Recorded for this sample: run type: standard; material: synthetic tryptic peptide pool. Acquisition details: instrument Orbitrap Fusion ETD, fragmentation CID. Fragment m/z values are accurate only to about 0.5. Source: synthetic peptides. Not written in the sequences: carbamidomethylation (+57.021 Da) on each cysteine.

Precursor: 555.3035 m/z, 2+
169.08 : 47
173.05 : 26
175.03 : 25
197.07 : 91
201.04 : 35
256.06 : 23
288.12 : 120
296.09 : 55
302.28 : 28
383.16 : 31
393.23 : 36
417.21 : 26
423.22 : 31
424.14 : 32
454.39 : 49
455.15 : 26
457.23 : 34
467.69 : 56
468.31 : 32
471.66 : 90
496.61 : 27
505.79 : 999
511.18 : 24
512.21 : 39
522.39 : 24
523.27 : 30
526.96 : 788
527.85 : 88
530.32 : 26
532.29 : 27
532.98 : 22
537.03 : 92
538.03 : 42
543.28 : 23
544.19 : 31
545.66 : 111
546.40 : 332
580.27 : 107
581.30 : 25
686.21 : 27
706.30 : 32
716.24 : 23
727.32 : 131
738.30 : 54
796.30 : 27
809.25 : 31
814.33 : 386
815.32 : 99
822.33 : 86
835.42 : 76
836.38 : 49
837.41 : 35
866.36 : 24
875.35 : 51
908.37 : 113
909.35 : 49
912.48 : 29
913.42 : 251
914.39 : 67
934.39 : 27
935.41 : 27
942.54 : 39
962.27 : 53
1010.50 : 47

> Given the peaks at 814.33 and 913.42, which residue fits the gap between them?
For a gap of 99.09, the match is valine (V), with residue mass 99.07.

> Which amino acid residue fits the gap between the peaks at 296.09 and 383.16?
The two peaks differ by 87.07; this matches serine (S), residue mass 87.03.

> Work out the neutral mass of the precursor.
Evaluating 2 × (m/z − 1.00728) gives 1108.592 Da.

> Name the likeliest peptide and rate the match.
1. VPVSFYEIR (99%)

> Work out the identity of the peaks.
169.08 (a2) | 175.03 (y1) | 197.07 (b2) | 288.12 (y2) | 296.09 (b3) | 383.16 (b4) | 417.21 (y3) | 457.23 (y7++) | 505.79 (y8++) | 512.21 (b5-H2O) | 530.32 (b5) | 546.40 (precursor-H2O++) | 580.27 (y4) | 581.30 (y4 M+1) | 727.32 (y5) | 796.30 (y6-H2O) | 814.33 (y6) | 815.32 (y6 M+1) | 822.33 (b7) | 913.42 (y7) | 914.39 (y7 M+1) | 1010.50 (y8)